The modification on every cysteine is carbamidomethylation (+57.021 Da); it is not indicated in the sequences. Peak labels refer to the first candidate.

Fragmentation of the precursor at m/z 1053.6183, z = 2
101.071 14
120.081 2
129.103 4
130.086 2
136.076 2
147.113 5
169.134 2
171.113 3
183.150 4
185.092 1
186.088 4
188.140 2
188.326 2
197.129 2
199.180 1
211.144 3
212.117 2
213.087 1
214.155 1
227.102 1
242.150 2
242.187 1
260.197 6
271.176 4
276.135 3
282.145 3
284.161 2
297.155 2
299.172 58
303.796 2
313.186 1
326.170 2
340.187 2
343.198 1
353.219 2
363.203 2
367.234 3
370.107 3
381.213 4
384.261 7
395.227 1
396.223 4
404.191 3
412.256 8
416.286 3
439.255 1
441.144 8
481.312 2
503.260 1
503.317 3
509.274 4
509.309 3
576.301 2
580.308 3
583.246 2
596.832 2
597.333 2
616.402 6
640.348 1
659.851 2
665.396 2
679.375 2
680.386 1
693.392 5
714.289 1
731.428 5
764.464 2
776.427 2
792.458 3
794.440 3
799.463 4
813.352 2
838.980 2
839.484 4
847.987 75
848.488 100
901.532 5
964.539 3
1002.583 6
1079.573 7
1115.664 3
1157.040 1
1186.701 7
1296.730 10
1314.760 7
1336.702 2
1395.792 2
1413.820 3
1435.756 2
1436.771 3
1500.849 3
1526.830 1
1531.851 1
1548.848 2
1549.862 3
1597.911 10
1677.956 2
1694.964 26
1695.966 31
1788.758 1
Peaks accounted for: 848.488 -> y17²⁺ iso1; 847.987 -> y17²⁺; 299.172 -> b3; 1695.966 -> y17 iso1; 1694.964 -> y17; 101.071 -> imm Q; 1597.911 -> y16; 412.256 -> b4; 384.261 -> a4; 1314.760 -> y13; 1186.701 -> y12; 260.197 -> y2; 616.402 -> y6; 1002.583 -> y10; 693.392 -> b7; 901.532 -> y9; 731.428 -> y7; 147.113 -> y1; 381.213 -> int(PPSV); 396.223 -> int(GQLP); 799.463 -> y16²⁺; 186.088 -> int(GQ); 183.150 -> int(LP-CO); 509.274 -> int(PPSVQ); 129.103 -> y1-H2O; 839.484 -> y17-NH3²⁺; 271.176 -> a3; 1115.664 -> y11; 282.145 -> b3-NH3; 416.286 -> y4; 171.113 -> b2; 509.309 -> b5; 503.317 -> y5; 1413.820 -> y14; 1500.849 -> y15; 580.308 -> int(PPSVQA); 792.458 -> b8; 211.144 -> int(LP); 838.980 -> y17-H2O²⁺; 130.086 -> y1-NH3; 242.150 -> int(QL); 1677.956 -> y17-NH3; 665.396 -> a7; 764.464 -> a8; 481.312 -> a5; 284.161 -> int(PSV); 185.092 -> int(PS); 214.155 -> int(QL-CO); 343.198 -> int(ALTG); 395.227 -> b4-NH3; 313.186 -> int(QAL); 242.187 -> y2-H2O
First choice: IGQLPPSVQALTGIDLSGVLK (99%)
Modifications: none
Monoisotopic mass: 2105.2096 Da
Mass error: +5.9 ppm
Explained intensity: 81%
Backbone bonds with an ion: 17 of 20
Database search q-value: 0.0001
Measured neutral mass: 2105.222 Da

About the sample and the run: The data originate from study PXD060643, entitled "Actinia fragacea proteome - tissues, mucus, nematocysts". The biological source of the sample is Actinia fragacea. Experimental condition: extract: SDT buffer protein extract, trypsin digest. Peptides were generated by digestion with trypsin. Spectra from Q Exactive HF, fragmentation method HCD.